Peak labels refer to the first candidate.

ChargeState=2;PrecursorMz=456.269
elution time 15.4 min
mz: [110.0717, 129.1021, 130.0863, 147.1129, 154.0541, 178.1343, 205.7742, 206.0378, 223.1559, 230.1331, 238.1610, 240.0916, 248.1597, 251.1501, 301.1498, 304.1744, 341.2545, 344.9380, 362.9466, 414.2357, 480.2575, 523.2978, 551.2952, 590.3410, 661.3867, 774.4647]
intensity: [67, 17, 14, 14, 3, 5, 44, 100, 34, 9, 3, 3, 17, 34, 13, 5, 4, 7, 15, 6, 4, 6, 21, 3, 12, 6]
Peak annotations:
| m/z | ion |
|---|---|
| 110.0717 | imm(H) |
| 223.1559 | a2 |
| 251.1501 | b2 |
| 551.2952 | b6 |
| 248.1597 | y2 |
| 129.1021 | y1-H2O |
| 147.1129 | y1 |
| 130.0863 | y1-NH3 |
| 301.1498 | internal ASAA |
| 661.3867 | y7 |
| 774.4647 | y8 |
| 523.2978 | a6 |
| 304.1744 | b3-H2O |
| 480.2575 | b5 |
| 590.3410 | y6 |
Sequence: HLASAAITK (99%)
Modifications: none
Molecular formula: C40H70N12O12
Calculated monoisotopic mass: 910.5236 Da
Intensity explained: 57%
Cleavages seen: 7 of 8
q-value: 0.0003
Protein match: Diadenylate cyclase (dacZ, A0A5C0XUT6)
Protein positions: 225-233
Organism: Pyrococcus furiosus
Order not shown by the fragments: S4-A5

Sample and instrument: The sample is from Pyrococcus furiosus. The digest was prepared with trypsin. Recorded on Q Exactive HF.